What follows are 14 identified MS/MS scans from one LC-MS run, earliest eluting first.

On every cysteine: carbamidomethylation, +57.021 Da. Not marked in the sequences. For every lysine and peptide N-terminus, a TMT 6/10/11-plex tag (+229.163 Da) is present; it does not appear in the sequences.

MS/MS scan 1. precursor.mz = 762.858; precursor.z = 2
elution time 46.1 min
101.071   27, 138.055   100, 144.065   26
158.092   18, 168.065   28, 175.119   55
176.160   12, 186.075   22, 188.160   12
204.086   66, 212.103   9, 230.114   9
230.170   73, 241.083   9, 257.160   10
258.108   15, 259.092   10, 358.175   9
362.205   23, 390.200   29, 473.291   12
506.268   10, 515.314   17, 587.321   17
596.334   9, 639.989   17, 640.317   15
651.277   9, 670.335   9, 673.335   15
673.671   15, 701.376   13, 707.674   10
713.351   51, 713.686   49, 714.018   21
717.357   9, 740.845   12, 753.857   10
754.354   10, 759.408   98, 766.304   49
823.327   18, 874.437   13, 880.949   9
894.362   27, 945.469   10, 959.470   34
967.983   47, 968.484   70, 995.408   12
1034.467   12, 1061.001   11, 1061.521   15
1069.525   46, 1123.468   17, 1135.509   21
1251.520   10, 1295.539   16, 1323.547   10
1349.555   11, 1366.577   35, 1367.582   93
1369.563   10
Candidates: {"CTCDGATQQVR": "high, 99%"}
PTMs: only the fixed ones
Calculated monoisotopic mass: 1523.7024 Da
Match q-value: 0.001
Peak identities:
| m/z | ion |
|---|---|
| 759.41 | y7 |
| 230.17 | cleaved tag |
| 175.12 | y1 |
| 766.30 | b4 |
| 390.20 | b1 |
| 101.07 | immonium Q |
| 894.36 | b6 |
| 362.21 | a1 |
| 1135.51 | y10 |
| 158.09 | y1-NH3 |
| 823.33 | b5 |
| 1123.47 | b8 |
| 874.44 | y8 |
| 995.41 | b7 |
| 1034.47 | y9 |
| 257.16 | y2-NH3 |
| 754.35 | prec-H2O²⁺ 13C |
| 753.86 | prec-H2O²⁺ |
| 1251.52 | b9 |
| 230.11 | int GAT |
| 212.10 | int GAT-H2O |
| 651.28 | b3 |

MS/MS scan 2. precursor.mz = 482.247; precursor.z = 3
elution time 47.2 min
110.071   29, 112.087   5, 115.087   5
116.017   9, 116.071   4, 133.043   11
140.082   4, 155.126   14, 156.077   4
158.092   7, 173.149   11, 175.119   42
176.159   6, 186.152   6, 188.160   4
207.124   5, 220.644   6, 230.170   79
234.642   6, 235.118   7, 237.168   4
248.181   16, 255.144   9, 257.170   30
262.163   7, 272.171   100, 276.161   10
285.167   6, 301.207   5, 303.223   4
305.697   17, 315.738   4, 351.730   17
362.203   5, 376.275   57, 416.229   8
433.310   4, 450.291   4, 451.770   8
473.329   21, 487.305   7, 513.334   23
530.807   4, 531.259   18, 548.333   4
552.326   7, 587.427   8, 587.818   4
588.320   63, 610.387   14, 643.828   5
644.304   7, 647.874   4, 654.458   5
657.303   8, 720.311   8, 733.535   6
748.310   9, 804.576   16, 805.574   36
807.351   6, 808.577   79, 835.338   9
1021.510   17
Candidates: {"ADDGCSPHK": "high, 99%"}
PTMs: only the fixed ones
Calculated monoisotopic mass: 1443.7182 Da
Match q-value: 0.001
Peak identities:
| m/z | ion |
|---|---|
| 230.17 | cleaved tag |
| 376.28 | y1 |
| 257.17 | y2²⁺ |
| 110.07 | immonium H |
| 513.33 | y2 |
| 531.26 | b3 |
| 305.70 | y3²⁺ |
| 610.39 | y3 |
| 133.04 | immonium C(cam) |
| 835.34 | b6 |
| 748.31 | b5 |
| 416.23 | b2 |
| 720.31 | a5 |
| 807.35 | a6 |
| 301.21 | b1 |

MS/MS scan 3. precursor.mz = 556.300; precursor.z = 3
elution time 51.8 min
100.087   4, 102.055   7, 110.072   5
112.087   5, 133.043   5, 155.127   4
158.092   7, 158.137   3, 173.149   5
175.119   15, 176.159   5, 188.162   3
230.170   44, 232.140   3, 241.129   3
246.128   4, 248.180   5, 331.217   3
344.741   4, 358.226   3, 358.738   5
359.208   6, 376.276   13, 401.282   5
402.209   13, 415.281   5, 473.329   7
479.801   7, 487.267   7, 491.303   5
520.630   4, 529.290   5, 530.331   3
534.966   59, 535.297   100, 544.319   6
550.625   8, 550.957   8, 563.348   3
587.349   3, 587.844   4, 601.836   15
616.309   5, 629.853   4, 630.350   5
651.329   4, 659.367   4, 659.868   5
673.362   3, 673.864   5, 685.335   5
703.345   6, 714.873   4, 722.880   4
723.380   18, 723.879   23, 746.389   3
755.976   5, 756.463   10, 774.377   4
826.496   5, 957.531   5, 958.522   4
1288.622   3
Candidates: {"EKIEENGSM[Oxidation]R": "fairly high, 90%"}
PTMs: oxidation on M9
Calculated monoisotopic mass: 1665.8762 Da
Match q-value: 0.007
Peak identities:
| m/z | ion |
|---|---|
| 535.30 | prec-CH4SO³⁺ 13C |
| 534.97 | prec-CH4SO³⁺ |
| 230.17 | cleaved tag |
| 175.12 | y1 |
| 402.21 | y4-CH4SO |
| 550.96 | prec-NH3³⁺ 13C |
| 550.63 | prec-NH3³⁺ |
| 479.80 | b4²⁺ |
| 158.09 | y1-NH3 |
| 102.06 | immonium E |
| 359.21 | b1 |
| 544.32 | b5²⁺ |
| 630.35 | b7²⁺ 13C |
| 415.28 | b3²⁺ |
| 112.09 | immonium R-NH3 |
| 358.74 | b2²⁺ |
| 629.85 | b7²⁺ |
| 331.22 | a1 |
| 673.36 | b8²⁺ |

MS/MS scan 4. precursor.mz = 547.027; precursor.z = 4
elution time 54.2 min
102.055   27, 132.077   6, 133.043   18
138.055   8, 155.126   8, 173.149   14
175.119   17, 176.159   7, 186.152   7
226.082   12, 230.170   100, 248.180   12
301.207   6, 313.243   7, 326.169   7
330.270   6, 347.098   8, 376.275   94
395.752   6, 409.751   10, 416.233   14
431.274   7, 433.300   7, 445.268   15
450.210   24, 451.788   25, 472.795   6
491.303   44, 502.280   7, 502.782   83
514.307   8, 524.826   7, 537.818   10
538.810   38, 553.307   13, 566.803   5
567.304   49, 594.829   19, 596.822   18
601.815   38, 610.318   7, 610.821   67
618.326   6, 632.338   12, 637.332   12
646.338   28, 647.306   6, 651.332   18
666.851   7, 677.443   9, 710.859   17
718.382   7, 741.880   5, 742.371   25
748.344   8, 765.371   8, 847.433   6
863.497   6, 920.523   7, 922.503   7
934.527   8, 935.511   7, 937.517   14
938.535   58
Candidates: {"KCAADESAENCDK": "high, 99%"}
PTMs: only the fixed ones
Calculated monoisotopic mass: 2184.0760 Da
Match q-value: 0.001
Peak identities:
| m/z | ion |
|---|---|
| 230.17 | cleaved tag |
| 376.28 | y1 |
| 502.78 | b5²⁺ |
| 610.82 | b7²⁺ |
| 567.30 | b6²⁺ |
| 491.30 | y2 |
| 601.82 | b7-H2O²⁺ |
| 646.34 | b8²⁺ |
| 102.06 | immonium E |
| 651.33 | y3 |
| 133.04 | immonium C(cam) |
| 710.86 | b9²⁺ |
| 445.27 | b4²⁺ |
| 637.33 | b8-H2O²⁺ |
| 409.75 | b3²⁺ |
| 748.34 | y4-NH3 |
| 765.37 | y4 |
| 326.17 | y3²⁺ |

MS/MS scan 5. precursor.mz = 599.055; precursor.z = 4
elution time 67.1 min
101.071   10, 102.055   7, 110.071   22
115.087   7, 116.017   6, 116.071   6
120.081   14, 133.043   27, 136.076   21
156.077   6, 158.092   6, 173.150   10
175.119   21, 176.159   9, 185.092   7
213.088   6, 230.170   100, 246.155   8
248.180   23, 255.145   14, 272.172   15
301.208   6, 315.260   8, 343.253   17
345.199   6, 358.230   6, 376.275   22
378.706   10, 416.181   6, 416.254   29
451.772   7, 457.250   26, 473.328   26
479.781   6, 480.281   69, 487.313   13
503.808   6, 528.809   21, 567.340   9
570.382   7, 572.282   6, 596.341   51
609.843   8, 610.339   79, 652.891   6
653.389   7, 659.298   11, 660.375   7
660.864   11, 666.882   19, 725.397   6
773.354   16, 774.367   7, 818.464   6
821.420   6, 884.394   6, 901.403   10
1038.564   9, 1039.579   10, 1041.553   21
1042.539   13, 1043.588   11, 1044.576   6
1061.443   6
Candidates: {"KEDAGPYLCGANSDGQPR": "high, 99%"}
PTMs: only the fixed ones
Calculated monoisotopic mass: 2392.1847 Da
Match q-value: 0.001
Peak identities:
| m/z | ion |
|---|---|
| 230.17 | cleaved tag |
| 610.34 | b7²⁺ |
| 480.28 | b5²⁺ |
| 416.25 | b3²⁺ |
| 133.04 | immonium C(cam) |
| 457.25 | y4 |
| 136.08 | immonium Y |
| 528.81 | b6²⁺ |
| 175.12 | y1 |
| 666.88 | b8²⁺ |
| 773.35 | y7 |
| 272.17 | y2 |
| 255.15 | y2-NH3 |
| 901.40 | y9 |
| 101.07 | immonium Q |
| 1039.58 | b6-NH3 |
| 451.77 | b4²⁺ |
| 102.06 | immonium E |
| 884.39 | y9-NH3 |
| 158.09 | y1-NH3 |
| 1061.44 | y10 |
| 572.28 | y5 |

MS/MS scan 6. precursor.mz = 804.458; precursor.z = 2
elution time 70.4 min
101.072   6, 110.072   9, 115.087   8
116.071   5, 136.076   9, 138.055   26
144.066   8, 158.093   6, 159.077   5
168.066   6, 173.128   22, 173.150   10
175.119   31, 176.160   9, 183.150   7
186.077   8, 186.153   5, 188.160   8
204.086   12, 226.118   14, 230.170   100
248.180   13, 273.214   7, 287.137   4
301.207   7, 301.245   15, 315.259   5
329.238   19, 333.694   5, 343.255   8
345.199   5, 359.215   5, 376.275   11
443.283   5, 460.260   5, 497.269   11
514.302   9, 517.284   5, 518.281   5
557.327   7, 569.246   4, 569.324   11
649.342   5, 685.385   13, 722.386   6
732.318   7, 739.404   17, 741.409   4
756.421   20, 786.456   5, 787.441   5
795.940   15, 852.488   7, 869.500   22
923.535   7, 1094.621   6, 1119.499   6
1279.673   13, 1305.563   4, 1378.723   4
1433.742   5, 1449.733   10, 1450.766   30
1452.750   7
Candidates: {"VNNQALPQPIER": "high, 99%"}
PTMs: only the fixed ones
Calculated monoisotopic mass: 1606.8994 Da
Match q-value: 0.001
Peak identities:
| m/z | ion |
|---|---|
| 230.17 | cleaved tag |
| 175.12 | y1 |
| 869.50 | b6 |
| 756.42 | b5 |
| 329.24 | b1 |
| 739.40 | y6 |
| 795.94 | prec-NH3²⁺ |
| 301.25 | a1 |
| 685.39 | b4 |
| 1279.67 | y11 |
| 497.27 | y4-NH3 |
| 514.30 | y4 |
| 923.54 | y8 |
| 557.33 | b3 |
| 852.49 | y7 |
| 722.39 | y6-NH3 |
| 158.09 | y1-NH3 |
| 101.07 | immonium Q |
| 1094.62 | b8 |
| 443.28 | b2 |
| 517.28 | y9-H2O²⁺ |
| 287.14 | y2-NH3 |

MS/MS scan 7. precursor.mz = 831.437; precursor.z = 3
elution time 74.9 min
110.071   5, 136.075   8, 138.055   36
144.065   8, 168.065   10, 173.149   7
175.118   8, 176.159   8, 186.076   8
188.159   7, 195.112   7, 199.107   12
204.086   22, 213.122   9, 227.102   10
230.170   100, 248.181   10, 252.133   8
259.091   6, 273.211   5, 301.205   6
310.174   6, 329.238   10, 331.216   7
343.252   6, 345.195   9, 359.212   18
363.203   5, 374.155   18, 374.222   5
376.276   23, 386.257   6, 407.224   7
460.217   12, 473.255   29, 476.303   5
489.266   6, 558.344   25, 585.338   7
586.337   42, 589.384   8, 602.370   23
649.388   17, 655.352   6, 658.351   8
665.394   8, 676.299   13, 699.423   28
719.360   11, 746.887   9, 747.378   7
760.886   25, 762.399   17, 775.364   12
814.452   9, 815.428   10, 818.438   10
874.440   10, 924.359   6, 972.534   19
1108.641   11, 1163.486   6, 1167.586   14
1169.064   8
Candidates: {"DDSEVVCEKPICPEK": "high, 99%"}
PTMs: only the fixed ones
Calculated monoisotopic mass: 2491.2907 Da
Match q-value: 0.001
Peak identities:
| m/z | ion |
|---|---|
| 230.17 | cleaved tag |
| 760.89 | b9²⁺ |
| 376.28 | y1 |
| 602.37 | y3 |
| 972.53 | y6 |
| 762.40 | y4 |
| 676.30 | b4 |
| 775.36 | b5 |
| 460.22 | b2 |
| 874.44 | b6 |
| 345.20 | b1 |
| 665.39 | y7²⁺ |
| 585.34 | y3-NH3 |
| 1163.49 | b8 |

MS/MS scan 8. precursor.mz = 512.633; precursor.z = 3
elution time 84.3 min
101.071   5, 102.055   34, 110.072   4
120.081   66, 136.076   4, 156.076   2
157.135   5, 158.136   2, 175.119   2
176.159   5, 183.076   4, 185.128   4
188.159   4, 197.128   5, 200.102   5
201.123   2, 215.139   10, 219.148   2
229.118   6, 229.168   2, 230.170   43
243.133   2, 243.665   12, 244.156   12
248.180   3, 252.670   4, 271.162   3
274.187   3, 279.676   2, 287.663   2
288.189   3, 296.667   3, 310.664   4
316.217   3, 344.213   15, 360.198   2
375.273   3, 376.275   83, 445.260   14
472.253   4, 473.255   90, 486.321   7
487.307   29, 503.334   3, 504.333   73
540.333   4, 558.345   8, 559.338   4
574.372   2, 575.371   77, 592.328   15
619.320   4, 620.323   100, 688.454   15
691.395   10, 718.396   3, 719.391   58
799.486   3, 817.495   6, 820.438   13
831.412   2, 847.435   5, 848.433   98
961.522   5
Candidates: {"NEFVEIAQK": "high, 99%"}
PTMs: only the fixed ones
Calculated monoisotopic mass: 1534.8761 Da
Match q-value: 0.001
Peak identities:
| m/z | ion |
|---|---|
| 620.32 | b3 |
| 848.43 | b5 |
| 473.26 | b2 |
| 376.28 | y1 |
| 575.37 | y3 |
| 504.33 | y2 |
| 120.08 | immonium F |
| 719.39 | b4 |
| 230.17 | cleaved tag |
| 102.06 | immonium E |
| 487.31 | y2-NH3 |
| 592.33 | a3 |
| 344.21 | b1 |
| 688.45 | y4 |
| 445.26 | a2 |
| 820.44 | a5 |
| 244.16 | y2-NH3²⁺ |
| 691.40 | a4 |
| 215.14 | int EI-CO |
| 558.35 | y3-NH3 |
| 486.32 | y2-H2O |
| 229.12 | int VE |
| 817.50 | y5 |
| 101.07 | immonium Q |
| 200.10 | int AQ |
| 157.14 | int IA-CO |
| 961.52 | b6 |
| 252.67 | y2²⁺ |
| 185.13 | int IA |
| 288.19 | y3²⁺ |
| 799.49 | y5-H2O |
| 316.22 | a1 |
| 243.13 | int EI |
| 279.68 | y3-NH3²⁺ |
| 201.12 | int VE-CO |
| 831.41 | b5-NH3 |

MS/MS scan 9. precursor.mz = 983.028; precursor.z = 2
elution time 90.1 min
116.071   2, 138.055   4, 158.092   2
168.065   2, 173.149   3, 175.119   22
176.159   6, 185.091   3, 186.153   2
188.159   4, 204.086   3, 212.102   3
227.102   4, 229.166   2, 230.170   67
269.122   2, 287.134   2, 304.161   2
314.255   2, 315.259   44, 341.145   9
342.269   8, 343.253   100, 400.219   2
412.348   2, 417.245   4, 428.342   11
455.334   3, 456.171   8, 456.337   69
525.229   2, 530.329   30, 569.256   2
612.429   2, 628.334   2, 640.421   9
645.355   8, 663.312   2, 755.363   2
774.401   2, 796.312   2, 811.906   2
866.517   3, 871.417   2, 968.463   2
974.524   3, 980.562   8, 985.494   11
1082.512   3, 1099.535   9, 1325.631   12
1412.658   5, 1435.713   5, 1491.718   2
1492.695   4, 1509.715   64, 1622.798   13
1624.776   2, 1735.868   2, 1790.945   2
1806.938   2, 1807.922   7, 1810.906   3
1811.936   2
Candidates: {"IIPSPENPNEDILER": "high, 99%"}
PTMs: only the fixed ones
Calculated monoisotopic mass: 1964.0418 Da
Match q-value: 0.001
Peak identities:
| m/z | ion |
|---|---|
| 343.25 | b1 |
| 456.34 | b2 |
| 230.17 | cleaved tag |
| 1509.72 | y13 |
| 315.26 | a1 |
| 530.33 | y4 |
| 175.12 | y1 |
| 1622.80 | y14 |
| 1325.63 | y11 |
| 985.49 | y8 |
| 428.34 | a2 |
| 1099.54 | y9 |
| 640.42 | b4 |
| 341.15 | int PEN |
| 645.36 | y5 |
| 456.17 | int PNED |
| 980.56 | b7 |
| 1412.66 | y12 |
| 1435.71 | b11 |
| 227.10 | int PE |
| 417.25 | y3 |
| 1492.70 | y13-NH3 |
| 212.10 | int NP |
| 866.52 | b6 |
| 185.09 | int PS |
| 1082.51 | y9-NH3 |
| 569.26 | int PNEDI |
| 400.22 | y3-NH3 |
| 811.91 | y14²⁺ |
| 304.16 | y2 |
| 1491.72 | y13-H2O |
| 158.09 | y1-NH3 |
| 968.46 | y8-NH3 |
| 525.23 | int PSPEN |
| 755.36 | y13²⁺ |
| 612.43 | a4 |
| 871.42 | y7-NH3 |
| 287.13 | y2-NH3 |
| 1790.95 | b14 |
| 628.33 | y5-NH3 |
| 774.40 | y6 |

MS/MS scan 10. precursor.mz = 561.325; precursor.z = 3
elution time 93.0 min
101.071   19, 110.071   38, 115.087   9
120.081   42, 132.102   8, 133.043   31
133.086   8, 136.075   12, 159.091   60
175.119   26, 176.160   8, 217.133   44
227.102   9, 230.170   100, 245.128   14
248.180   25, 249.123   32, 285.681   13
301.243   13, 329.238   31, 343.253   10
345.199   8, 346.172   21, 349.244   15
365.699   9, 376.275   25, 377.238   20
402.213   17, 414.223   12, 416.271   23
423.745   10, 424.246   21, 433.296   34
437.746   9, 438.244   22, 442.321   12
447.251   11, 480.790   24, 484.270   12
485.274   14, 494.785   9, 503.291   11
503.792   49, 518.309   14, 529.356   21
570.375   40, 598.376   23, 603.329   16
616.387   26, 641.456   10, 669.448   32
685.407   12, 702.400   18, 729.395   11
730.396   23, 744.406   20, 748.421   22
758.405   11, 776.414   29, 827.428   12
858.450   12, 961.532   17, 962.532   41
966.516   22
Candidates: {"VLAGVWPCHGK": "high, 99%"}
PTMs: only the fixed ones
Calculated monoisotopic mass: 1680.9540 Da
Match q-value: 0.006
Peak identities:
| m/z | ion |
|---|---|
| 230.17 | cleaved tag |
| 159.09 | immonium W |
| 570.38 | b4 |
| 110.07 | immonium H |
| 433.30 | y2 |
| 669.45 | b5 |
| 329.24 | b1 |
| 133.04 | immonium C(cam) |
| 376.28 | y1 |
| 416.27 | y2-NH3 |
| 301.24 | a1 |
| 285.68 | y3²⁺ |
| 414.22 | y5²⁺ |
| 442.32 | b2 |
| 641.46 | a5 |
| 365.70 | y4²⁺ |

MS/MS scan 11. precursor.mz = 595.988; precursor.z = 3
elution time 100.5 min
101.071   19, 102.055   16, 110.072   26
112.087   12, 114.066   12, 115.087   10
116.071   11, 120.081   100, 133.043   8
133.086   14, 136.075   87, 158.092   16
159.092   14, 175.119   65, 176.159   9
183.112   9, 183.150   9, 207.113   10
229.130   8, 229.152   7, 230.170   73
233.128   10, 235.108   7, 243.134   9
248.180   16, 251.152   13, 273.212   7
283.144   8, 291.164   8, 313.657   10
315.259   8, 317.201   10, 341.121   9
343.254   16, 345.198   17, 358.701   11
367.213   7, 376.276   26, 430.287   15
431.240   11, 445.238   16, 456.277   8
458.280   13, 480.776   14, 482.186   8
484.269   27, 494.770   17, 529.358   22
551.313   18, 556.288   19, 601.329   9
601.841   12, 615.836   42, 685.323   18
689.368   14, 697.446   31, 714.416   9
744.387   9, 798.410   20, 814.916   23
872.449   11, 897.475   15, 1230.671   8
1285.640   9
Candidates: {"DRPYQVLEFYAR": "high, 99%"}
PTMs: only the fixed ones
Calculated monoisotopic mass: 1784.9413 Da
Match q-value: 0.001
Peak identities:
| m/z | ion |
|---|---|
| 120.08 | immonium F |
| 136.08 | immonium Y |
| 230.17 | cleaved tag |
| 175.12 | y1 |
| 615.84 | b8²⁺ |
| 484.27 | b2-NH3 |
| 798.41 | y6 |
| 101.07 | immonium Q |
| 556.29 | y4 |
| 551.31 | b7²⁺ |
| 685.32 | y5 |
| 345.20 | b1 |
| 494.77 | b6²⁺ |
| 445.24 | b5²⁺ |
| 102.06 | immonium E |
| 158.09 | y1-NH3 |
| 897.48 | y7 |
| 689.37 | b9²⁺ |
| 251.15 | b2²⁺ |
| 112.09 | immonium R-NH3 |
| 872.45 | b5-NH3 |
| 207.11 | int YA-CO |
| 317.20 | a1 |
| 1285.64 | y10 |
| 601.33 | int PYQVL |
| 744.39 | b4-NH3 |
| 243.13 | int LE |
| 291.16 | b3-NH3²⁺ |
| 229.13 | y2-NH3 |
| 1230.67 | b8 |
| 235.11 | int YA |

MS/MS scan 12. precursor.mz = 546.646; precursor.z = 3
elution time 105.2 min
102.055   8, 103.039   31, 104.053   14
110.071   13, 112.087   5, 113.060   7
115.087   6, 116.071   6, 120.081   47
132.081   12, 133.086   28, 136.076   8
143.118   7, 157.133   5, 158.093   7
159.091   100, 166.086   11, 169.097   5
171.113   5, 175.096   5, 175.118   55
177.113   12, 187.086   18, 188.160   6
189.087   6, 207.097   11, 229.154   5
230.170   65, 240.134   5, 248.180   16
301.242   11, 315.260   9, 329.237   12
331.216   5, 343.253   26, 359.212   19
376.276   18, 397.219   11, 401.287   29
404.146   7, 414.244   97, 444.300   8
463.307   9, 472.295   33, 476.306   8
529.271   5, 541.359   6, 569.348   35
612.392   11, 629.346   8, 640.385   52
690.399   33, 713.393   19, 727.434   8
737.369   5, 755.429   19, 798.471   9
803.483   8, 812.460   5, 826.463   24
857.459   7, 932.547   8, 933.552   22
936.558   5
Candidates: {"EIPAWVALDPAAR": "high, 99%"}
PTMs: only the fixed ones
Calculated monoisotopic mass: 1636.9140 Da
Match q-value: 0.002
Peak identities:
| m/z | ion |
|---|---|
| 159.09 | immonium W |
| 414.24 | y4 |
| 230.17 | cleaved tag |
| 175.12 | y1 |
| 640.39 | b4 |
| 569.35 | b3 |
| 472.30 | b2 |
| 826.46 | b5 |
| 359.21 | b1 |
| 713.39 | y7 |
| 397.22 | y4-NH3 |
| 612.39 | a4 |
| 798.47 | a5 |
| 102.06 | immonium E |
| 444.30 | a2 |
| 143.12 | int VA-CO |
| 158.09 | y1-NH3 |
| 541.36 | a3 |
| 331.22 | a1 |
| 169.10 | int PA |
| 171.11 | int VA |
| 240.13 | int PAA |
| 812.46 | y8 |
| 529.27 | y5 |
| 112.09 | immonium R-NH3 |

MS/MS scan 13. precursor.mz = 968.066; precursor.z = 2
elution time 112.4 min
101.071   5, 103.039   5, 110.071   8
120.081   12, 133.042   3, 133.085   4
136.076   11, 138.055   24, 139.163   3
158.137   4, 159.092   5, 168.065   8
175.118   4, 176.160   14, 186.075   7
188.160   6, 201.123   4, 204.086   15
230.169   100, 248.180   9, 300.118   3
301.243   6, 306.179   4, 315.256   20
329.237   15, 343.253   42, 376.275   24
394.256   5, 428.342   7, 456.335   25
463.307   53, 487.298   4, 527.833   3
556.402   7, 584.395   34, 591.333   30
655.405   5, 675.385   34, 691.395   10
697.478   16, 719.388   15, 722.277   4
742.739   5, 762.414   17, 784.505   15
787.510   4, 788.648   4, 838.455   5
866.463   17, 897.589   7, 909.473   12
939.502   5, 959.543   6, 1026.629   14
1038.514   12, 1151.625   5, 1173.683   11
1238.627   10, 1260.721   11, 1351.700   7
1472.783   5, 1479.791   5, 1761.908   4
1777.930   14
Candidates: {"LLQLSLEFSPDSK": "high, 99%"}
PTMs: only the fixed ones
Calculated monoisotopic mass: 1934.1130 Da
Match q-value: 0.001
Peak identities:
| m/z | ion |
|---|---|
| 230.17 | cleaved tag |
| 463.31 | y2 |
| 343.25 | b1 |
| 584.40 | b3 |
| 675.39 | y4 |
| 456.34 | b2 |
| 376.28 | y1 |
| 315.26 | a1 |
| 762.41 | y5 |
| 697.48 | b4 |
| 784.51 | b5 |
| 1026.63 | b7 |
| 909.47 | y6 |
| 1038.51 | y7 |
| 120.08 | immonium F |
| 1260.72 | b9 |
| 1173.68 | b8 |
| 1238.63 | y9 |
| 897.59 | b6 |
| 556.40 | a3 |
| 1351.70 | y10 |
| 428.34 | a2 |
| 959.54 | prec-NH3²⁺ |
| 101.07 | immonium Q |
| 1472.78 | b11 |
| 1151.63 | y8 |
| 1479.79 | y11 |
| 201.12 | int LS |
| 300.12 | int SPD |

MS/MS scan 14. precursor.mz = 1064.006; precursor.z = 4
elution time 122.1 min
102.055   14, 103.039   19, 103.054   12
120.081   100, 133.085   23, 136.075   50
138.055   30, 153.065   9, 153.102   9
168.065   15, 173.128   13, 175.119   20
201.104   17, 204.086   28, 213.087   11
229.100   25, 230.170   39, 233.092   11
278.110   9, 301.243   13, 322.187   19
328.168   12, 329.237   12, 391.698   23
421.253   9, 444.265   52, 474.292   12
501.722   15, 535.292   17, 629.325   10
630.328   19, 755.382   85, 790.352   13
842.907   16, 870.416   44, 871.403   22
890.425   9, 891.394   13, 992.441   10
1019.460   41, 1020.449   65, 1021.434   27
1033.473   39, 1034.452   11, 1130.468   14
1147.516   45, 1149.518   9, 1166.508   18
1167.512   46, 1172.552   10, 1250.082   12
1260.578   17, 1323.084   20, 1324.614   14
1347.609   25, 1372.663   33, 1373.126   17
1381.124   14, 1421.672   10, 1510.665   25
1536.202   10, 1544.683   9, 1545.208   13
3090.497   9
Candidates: {"VNGECTEFPMVFDKTEEDGVYSLNYDGYNVFR": "fairly high, 90%"}
PTMs: only the fixed ones
Calculated monoisotopic mass: 4251.9811 Da
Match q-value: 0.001
Peak identities:
| m/z | ion |
|---|---|
| 120.08 | immonium F |
| 755.38 | y6 |
| 1020.45 | y17²⁺ |
| 136.08 | immonium Y |
| 1147.52 | y9 |
| 870.42 | y7 |
| 1019.46 | b7 |
| 230.17 | cleaved tag |
| 1033.47 | y8 |
| 229.10 | int PM |
| 1347.61 | y11 |
| 175.12 | y1 |
| 322.19 | y2 |
| 201.10 | int PM-CO |
| 535.29 | y4 |
| 1260.58 | y10 |
| 102.06 | immonium E |
| 1130.47 | y9-NH3 |
| 891.39 | y15²⁺ |
| 301.24 | a1 |
| 1545.21 | b23-NH3²⁺ |
| 329.24 | b1 |
| 328.17 | int PMV |
| 1421.67 | y22-NH3²⁺ |
| 890.43 | b6 |
| 1149.52 | b8-NH3 |
| 278.11 | int NY |
| 421.25 | y3 |

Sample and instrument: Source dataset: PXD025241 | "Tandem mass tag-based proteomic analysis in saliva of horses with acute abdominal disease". The specimen is from Equus caballus. The study asks how the salivary proteome of horses changes with acute abdominal disease, to find possible biomarkers. Saliva from diseased horses and healthy horses was labelled with TMT 6-plex and run in multiplexed sets, each containing a pooled internal standard. Experimental condition: material: saliva; mixed conditions: acute abdominal disease and healthy horses with pooled internal standard. Proteolytic enzyme: trypsin. Which instrument? Q Exactive Plus.